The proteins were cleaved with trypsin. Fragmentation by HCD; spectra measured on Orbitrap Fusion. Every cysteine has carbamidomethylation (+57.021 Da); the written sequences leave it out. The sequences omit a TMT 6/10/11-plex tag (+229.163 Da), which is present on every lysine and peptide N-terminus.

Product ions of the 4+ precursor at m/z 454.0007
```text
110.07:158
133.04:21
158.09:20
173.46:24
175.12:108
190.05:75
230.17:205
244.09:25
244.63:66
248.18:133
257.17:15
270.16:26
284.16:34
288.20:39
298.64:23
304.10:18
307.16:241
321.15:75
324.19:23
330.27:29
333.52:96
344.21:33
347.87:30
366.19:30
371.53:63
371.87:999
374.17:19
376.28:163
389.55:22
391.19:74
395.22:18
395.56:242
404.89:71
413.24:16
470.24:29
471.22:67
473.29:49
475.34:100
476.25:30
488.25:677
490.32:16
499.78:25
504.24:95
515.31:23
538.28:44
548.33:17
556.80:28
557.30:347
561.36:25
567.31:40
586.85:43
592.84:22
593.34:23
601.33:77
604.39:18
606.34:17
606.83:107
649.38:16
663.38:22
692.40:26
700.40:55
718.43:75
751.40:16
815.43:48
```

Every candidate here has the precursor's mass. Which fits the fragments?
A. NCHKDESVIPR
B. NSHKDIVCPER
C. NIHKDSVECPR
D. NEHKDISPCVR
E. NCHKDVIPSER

E, i.e. NCHKDVIPSER.

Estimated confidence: 99%
Labelled peaks:
110.07 immonium H
133.04 immonium C(cam)
158.09 y1-NH3
175.12 y1
230.17 whole tag
244.63 y4²⁺
321.15 b3²⁺
333.52 b4³⁺
344.21 b1
371.87 b5³⁺
374.17 y3-NH3
391.19 y3
404.89 b6³⁺
470.24 y4-H2O
471.22 y4-NH3
473.29 KD internal
476.25 a2
488.25 y4
499.78 b4²⁺
504.24 b2
557.30 b5²⁺
586.85 y8²⁺
601.33 y5
606.83 b6²⁺
663.38 b7²⁺
700.40 y6
815.43 y7